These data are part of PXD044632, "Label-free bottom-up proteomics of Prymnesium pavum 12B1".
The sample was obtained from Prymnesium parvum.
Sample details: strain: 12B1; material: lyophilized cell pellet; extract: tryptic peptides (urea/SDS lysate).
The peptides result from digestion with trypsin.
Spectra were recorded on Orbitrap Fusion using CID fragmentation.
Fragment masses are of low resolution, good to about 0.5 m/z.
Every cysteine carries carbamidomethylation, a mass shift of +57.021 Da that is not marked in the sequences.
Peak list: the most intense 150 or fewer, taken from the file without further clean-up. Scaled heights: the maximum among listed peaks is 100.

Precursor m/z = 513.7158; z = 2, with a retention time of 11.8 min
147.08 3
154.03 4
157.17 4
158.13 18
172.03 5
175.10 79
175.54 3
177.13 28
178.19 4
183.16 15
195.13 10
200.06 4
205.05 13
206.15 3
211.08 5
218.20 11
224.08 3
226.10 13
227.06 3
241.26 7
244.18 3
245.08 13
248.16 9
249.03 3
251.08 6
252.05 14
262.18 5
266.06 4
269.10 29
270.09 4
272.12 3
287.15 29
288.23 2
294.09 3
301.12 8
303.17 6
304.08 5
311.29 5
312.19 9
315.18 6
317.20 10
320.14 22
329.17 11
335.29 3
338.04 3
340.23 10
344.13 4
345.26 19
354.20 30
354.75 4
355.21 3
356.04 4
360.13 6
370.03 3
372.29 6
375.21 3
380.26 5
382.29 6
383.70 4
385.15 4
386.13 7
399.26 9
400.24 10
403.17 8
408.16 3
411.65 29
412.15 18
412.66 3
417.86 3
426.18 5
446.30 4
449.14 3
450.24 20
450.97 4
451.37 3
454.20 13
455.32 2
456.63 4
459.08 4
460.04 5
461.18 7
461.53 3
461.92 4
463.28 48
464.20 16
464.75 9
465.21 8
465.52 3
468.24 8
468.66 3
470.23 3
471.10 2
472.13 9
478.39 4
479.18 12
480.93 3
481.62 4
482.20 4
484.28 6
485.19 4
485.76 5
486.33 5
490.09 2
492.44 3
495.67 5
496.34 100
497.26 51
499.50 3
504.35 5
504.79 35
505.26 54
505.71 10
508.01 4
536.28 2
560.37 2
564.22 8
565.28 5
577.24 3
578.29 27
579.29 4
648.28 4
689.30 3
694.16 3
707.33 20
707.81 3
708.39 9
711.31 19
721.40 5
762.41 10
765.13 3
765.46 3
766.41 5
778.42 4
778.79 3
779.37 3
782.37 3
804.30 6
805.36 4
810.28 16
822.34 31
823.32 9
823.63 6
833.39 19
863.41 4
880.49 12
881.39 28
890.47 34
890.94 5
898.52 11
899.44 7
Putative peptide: GFDEDCRK
Confidence in the match: almost certain, 99%
Modifications: only the fixed ones; Taxon: Prymnesium parvum; Measured neutral mass: 1025.417 Da; Order not shown by the fragments: G1-F2, C6-R7
Peaks accounted for:
463.28	y3
504.79	prec-H2O++
822.34	y6
354.20	y5++
411.65	y6++
177.13	a2
578.29	y4
320.14	b3
707.33	y5
464.20	y3 isotope
205.05	b2
823.32	y6 isotope
564.22	b5
804.30	y6-H2O
579.29	y4 isotope
147.08	y1
449.14	b4
689.30	y5-H2O